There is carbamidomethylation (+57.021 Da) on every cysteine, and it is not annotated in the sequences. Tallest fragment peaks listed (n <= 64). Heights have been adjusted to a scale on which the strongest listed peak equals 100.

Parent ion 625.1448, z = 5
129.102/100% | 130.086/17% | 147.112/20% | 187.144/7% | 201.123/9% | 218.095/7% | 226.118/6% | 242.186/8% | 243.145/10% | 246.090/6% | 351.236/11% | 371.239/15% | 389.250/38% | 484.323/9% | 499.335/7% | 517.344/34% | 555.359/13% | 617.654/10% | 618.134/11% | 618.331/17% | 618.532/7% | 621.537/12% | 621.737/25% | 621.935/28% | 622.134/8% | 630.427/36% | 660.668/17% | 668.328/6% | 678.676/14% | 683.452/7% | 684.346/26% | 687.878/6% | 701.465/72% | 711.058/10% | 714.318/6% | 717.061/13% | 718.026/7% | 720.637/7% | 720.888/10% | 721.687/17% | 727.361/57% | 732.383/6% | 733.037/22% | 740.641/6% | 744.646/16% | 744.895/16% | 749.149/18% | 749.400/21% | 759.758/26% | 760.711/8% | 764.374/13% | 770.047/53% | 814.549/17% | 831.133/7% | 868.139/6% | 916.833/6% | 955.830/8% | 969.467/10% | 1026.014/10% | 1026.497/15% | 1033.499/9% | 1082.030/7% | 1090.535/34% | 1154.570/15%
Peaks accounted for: y1 +K (147.112), y4 +GGK (389.250), y5 +K (517.344), y6 +L (630.427), y7 +A (701.465), y7^2 (351.236), y8 +I (814.549), y19^3 (717.061), y20^3 +K (759.758), y22^3 +TI (831.133), y24^3 +EQ (916.833), b2 +KN (243.145), b15^3 (617.654), b16^3 +E (660.668), b17^2 +A (1026.014), b17^3 (684.346), b18^2 +E (1090.535), b18^3 (727.361), b19^2 +Q (1154.570), b19^3 (770.047), y1-H2O (129.102), y1-NH3 (130.086), y4-H2O (371.239), b2-NH3 (226.118), b6-H2O (714.318), b18-NH3^2 (1082.030), p-H2O^5 (621.537), p-NH3^5 (621.737), int NM-CO (218.095), int IK (242.186), int NM (246.090), p-NH3^5 13C (621.935), p-NH3^5 13C2 (622.134)
Possible identities: {"KNMEQTIKDLQHRLDEAEQIALKGGKK": 0.99}
Mods: none
Elemental formula: C133H229N41O43S
Theoretical neutral mass: 3120.6714 Da
Error: +5.2 ppm
Observed mass: 3120.688 Da

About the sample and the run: Species sampled: Homo sapiens. The proteins underwent trypsin digestion. Acquired with HCD fragmentation.